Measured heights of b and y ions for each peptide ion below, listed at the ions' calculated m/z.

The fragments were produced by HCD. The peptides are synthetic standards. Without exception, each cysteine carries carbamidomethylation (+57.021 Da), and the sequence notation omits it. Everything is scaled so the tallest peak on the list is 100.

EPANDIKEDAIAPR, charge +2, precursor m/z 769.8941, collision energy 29
175.119 5 y1
227.103 6 b2
272.172 44 y2
343.209 55 y3
450.251 10 y8++
456.293 12 y4
506.793 15 y9++
527.330 68 y5
564.306 10 y10++
621.328 24 y11++
640.294 6 b6
642.357 43 y6
656.846 28 y12++
705.373 82 y13++
771.400 84 y7
899.495 100 y8
1012.579 41 y9
1127.605 35 y10
1241.648 20 y11
1312.686 19 y12

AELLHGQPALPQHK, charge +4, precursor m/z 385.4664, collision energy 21
147.113 7 y1
201.087 28 b2
255.145 23 y4++
284.172 8 y2
311.687 2 y5++
314.171 5 b3
371.537 11 y10+++
375.201 20 b7++
395.732 15 y7++
409.232 10 y11+++
412.230 2 y3
423.727 22 b8++
446.926 44 y12+++
459.246 9 b9++
488.272 5 y9++
489.940 19 y13+++
509.283 100 y4
556.802 13 y10++
613.344 2 y11++
622.367 16 y5
693.404 6 y6
749.394 13 b7
790.457 6 y7
846.447 4 b8
917.484 5 b9

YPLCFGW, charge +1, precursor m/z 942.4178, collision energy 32
205.097 15 y1
261.123 98 b2
262.119 24 y2
374.207 59 b3
409.187 20 y3
534.238 100 b4
569.218 43 y4
681.307 19 b5
738.328 11 b6
779.354 55 y6

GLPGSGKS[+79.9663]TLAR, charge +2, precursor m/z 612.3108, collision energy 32
171.113 3 b2
175.119 10 y1
246.156 4 y2
268.166 1 b3
359.240 2 y3
450.221 5 y8++
460.288 7 y4
527.258 100 y10++
583.800 2 y11++
627.286 3 y5
812.403 3 y7
899.435 3 y8
1053.509 10 y10

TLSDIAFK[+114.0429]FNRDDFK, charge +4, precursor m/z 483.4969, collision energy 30
147.113 17 y1
215.139 26 b2
294.181 64 y2
397.693 2 y6++
409.208 6 y3
417.198 18 b4
444.223 7 y9+++
467.902 5 y10+++
471.227 12 y7++
505.597 5 y11+++
530.282 5 b5
592.296 31 y8++
665.831 86 y9++
680.336 4 y5
701.349 100 y10++
757.891 41 y11++
794.379 4 y6
815.405 18 y12++
858.921 9 y13++
941.448 12 y7

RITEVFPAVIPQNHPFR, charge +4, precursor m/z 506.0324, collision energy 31
175.119 7 y1
278.653 1 y4++
322.187 1 y2
371.240 1 b3
373.713 1 b6++
419.240 17 y3
422.240 2 b7++
425.903 39 y11+++
448.230 78 y7++
474.926 2 y12+++
500.283 56 b4
504.772 16 y8++
554.307 10 y9++
556.299 4 y4
567.314 2 b15+++
589.825 10 y10++
599.351 100 b5
638.352 26 y11++
670.342 7 y5
746.420 45 b6
798.401 4 y6
895.453 83 y7
914.509 3 b8
1008.537 8 y8
1013.578 2 b9
1107.606 4 y9
1178.643 2 y10

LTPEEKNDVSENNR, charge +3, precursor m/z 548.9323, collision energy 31
175.119 3 y1
215.139 22 b2
289.162 2 y2
310.143 4 y5++
403.205 14 y3
532.247 17 y4
538.260 3 y9++
602.781 4 y10++
619.279 53 y5
667.303 3 y11++
715.829 100 y12++
718.348 11 y6
766.353 4 y13++
833.375 14 y7
1075.513 3 y9
1204.555 5 y10
1333.598 2 y11

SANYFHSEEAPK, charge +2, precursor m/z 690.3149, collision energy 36
147.113 22 y1
159.076 28 b2
244.166 100 y2
273.119 36 b3
315.203 18 y3
399.193 16 y7++
436.183 15 b4
444.245 9 y4
472.727 3 y8++
573.288 9 y5
583.251 2 b5
660.320 35 y6
720.310 11 b6
797.379 42 y7
807.342 8 b7
936.385 9 b8
944.447 25 y8
1065.427 17 b9
1107.510 5 y9
1136.464 7 b10
1221.553 6 y10

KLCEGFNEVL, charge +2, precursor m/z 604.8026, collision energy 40
132.102 86 y1
231.170 36 y2
242.186 23 b2
402.217 31 b3
489.721 17 b8++
531.260 32 b4
588.281 62 b5
735.349 77 b6
849.392 100 b7
978.435 68 b8

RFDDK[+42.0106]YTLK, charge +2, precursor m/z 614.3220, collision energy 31
147.113 98 y1
260.197 60 y2
304.177 4 b2
352.672 17 b5++
361.245 33 y3
419.204 33 b3
434.203 7 b6++
484.727 67 b7++
524.308 11 y4
534.231 100 b4
541.269 4 b8++
694.413 40 y5
704.336 98 b5
809.440 13 y6
867.400 61 b6
968.447 92 b7
1071.536 7 y8
1081.531 59 b8

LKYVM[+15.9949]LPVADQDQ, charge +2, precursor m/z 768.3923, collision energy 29
147.076 100 y1
242.186 9 b2
262.103 51 y2
390.162 6 y3
405.250 4 b3
504.318 5 b4
505.189 7 y4
576.226 14 y5
651.353 18 b5
695.358 9 b12++
764.438 57 b6
772.347 51 y7
885.431 9 y8
960.559 26 b8
1031.596 24 b9
1146.623 14 b10
1274.681 13 b11
1389.708 22 b12

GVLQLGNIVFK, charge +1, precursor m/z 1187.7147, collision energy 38
147.113 29 y1
157.097 28 b2
270.181 100 b3
294.181 79 y2
393.250 41 y3
398.240 75 b4
506.334 22 y4
511.324 24 b5
568.345 13 b6
677.398 19 y6
682.388 15 b7
790.482 12 y7
795.472 12 b8

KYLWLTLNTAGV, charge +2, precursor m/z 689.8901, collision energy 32
118.086 45 y1
175.108 100 y2
246.145 31 y3
292.166 15 b2
405.250 35 b3
567.321 34 b9++
591.329 49 b4
704.413 37 b5
805.461 35 b6
918.545 38 b7
1032.588 32 b8
1133.635 20 b9

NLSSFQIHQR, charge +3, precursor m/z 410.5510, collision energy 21
175.119 2 y1
228.134 11 b2
277.164 1 y4++
303.178 5 y2
341.193 4 y5++
414.727 14 y6++
440.236 11 y3
458.243 15 y7++
501.759 100 y8++
553.320 7 y4
558.301 8 y9++
681.379 5 y5
828.448 3 y6